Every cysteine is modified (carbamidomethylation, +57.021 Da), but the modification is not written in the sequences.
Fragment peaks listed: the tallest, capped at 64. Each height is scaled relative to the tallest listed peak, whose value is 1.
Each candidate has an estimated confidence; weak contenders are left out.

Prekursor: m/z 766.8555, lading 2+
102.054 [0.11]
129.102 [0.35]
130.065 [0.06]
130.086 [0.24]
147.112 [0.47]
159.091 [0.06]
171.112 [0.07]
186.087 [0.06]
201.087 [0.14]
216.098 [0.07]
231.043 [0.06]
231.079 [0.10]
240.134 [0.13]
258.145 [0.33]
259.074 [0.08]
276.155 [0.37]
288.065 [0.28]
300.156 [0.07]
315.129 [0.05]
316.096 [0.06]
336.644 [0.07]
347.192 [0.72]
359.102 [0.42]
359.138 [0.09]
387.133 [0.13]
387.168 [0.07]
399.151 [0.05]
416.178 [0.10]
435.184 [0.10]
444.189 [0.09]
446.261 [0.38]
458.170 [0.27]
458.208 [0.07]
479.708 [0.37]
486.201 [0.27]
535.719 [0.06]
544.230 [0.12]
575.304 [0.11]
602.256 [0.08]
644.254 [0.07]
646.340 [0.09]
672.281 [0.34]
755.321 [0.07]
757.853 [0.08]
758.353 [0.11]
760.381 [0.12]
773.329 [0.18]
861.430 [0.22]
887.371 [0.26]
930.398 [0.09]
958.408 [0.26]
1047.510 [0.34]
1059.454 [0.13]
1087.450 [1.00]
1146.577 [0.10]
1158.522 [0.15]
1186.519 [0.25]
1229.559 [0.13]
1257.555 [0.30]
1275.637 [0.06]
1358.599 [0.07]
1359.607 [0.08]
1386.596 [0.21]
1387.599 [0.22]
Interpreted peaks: 102.054 [imm. E], 129.102 [y1-18], 130.086 [y1-17], 147.112 [y1], 159.091 [imm. W], 171.112 [int(AV)], 186.087 [int(NA)], 201.087 [int(AE)], 216.098 [int(TN)], 231.079 [a2], 258.145 [y2-18], 259.074 [b2], 276.155 [y2], 300.156 [int(AEV)], 315.129 [int(NAE)], 316.096 [b3], 347.192 [y3], 359.138 [a4], 387.133 [b4], 416.178 [int(TNAE)], 446.261 [y4], 458.208 [a5], 486.201 [b5], 575.304 [y5], 646.340 [y6], 672.281 [b6], 755.321 [b7-18], 757.853 [precursor-18^2], 758.353 [precursor-18^2 iso1], 760.381 [y7], 773.329 [b7], 861.430 [y8], 887.371 [b8], 958.408 [b9], 1047.510 [y9], 1059.454 [a10], 1087.450 [b10], 1146.577 [y10], 1158.522 [a11], 1186.519 [b11], 1229.559 [a12], 1257.555 [b12], 1358.599 [a13], 1359.607 [a13 iso1], 1386.596 [b13], 1387.599 [b13 iso1]
First choice: M[Oxidation]E[Dehydrated]GAVWTNAEVAEK - very likely, 90%
Chemical formula: C66H101N17O23S
Error: -0.8 ppm
Bonds covered: 12 of 13
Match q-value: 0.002
Precursor neutral mass: 1531.696 Da
Stretches of unproven order: M1-E2

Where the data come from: Source species: Prevotella intermedia ATCC 25611 = DSM 20706. The sample: strain: ATCC 25611. Proteins were proteolysed with trypsin. Measurements were performed with Orbitrap Fusion Lumos as the instrument.